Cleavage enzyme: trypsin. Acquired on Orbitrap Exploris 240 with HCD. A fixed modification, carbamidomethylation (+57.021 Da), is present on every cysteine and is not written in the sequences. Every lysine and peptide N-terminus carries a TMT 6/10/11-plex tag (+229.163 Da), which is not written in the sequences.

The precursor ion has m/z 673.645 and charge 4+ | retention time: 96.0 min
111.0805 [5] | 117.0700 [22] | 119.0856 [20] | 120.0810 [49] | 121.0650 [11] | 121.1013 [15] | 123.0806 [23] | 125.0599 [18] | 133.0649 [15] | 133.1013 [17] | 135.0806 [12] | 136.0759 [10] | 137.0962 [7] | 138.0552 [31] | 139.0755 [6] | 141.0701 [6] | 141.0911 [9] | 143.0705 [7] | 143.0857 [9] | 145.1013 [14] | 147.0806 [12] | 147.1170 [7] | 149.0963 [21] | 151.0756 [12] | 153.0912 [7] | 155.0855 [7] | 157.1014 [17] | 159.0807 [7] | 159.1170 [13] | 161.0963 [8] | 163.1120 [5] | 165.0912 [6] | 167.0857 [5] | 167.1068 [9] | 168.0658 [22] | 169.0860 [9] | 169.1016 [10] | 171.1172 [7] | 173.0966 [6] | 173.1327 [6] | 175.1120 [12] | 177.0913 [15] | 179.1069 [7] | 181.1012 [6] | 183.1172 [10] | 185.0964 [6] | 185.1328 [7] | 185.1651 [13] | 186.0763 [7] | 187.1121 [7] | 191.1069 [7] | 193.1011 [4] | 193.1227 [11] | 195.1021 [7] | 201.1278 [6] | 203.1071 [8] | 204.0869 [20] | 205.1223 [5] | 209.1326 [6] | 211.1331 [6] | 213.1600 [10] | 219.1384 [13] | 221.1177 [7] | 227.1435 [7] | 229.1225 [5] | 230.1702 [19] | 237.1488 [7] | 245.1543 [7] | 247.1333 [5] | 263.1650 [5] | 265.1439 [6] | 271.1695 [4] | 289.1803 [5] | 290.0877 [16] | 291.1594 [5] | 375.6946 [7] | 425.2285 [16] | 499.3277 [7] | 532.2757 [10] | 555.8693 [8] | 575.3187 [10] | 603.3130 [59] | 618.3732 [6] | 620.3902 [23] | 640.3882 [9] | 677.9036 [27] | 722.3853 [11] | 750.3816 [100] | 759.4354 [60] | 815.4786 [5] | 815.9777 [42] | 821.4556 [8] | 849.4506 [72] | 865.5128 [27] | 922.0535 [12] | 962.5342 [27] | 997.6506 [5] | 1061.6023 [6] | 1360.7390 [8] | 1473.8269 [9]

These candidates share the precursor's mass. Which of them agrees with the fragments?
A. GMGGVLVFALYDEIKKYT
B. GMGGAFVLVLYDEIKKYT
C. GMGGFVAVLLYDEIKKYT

The answer is GMGGAFVLVLYDEIKKYT, option B. The b and y ions that match come to 10 for A, 16 for B and 12 for C.

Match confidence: 99%
Explained peaks: 120.0810 = immonium F; 136.0759 = immonium Y; 185.1651 = int VL-CO; 213.1600 = int VL; 230.1702 = cleaved tag; 499.3277 = y(4)^2+; 532.2757 = b(4); 555.8693 = y(5)^2+; 575.3187 = a(5); 603.3130 = b(5); 620.3902 = y(6)^2+; 640.3882 = y(3); 677.9036 = y(7)^2+; 722.3853 = a(6); 750.3816 = b(6); 759.4354 = y(8)^2+; 815.9777 = y(9)^2+; 821.4556 = a(7); 849.4506 = b(7); 865.5128 = y(10)^2+; 922.0535 = y(11)^2+; 962.5342 = b(8); 997.6506 = y(4); 1061.6023 = b(9)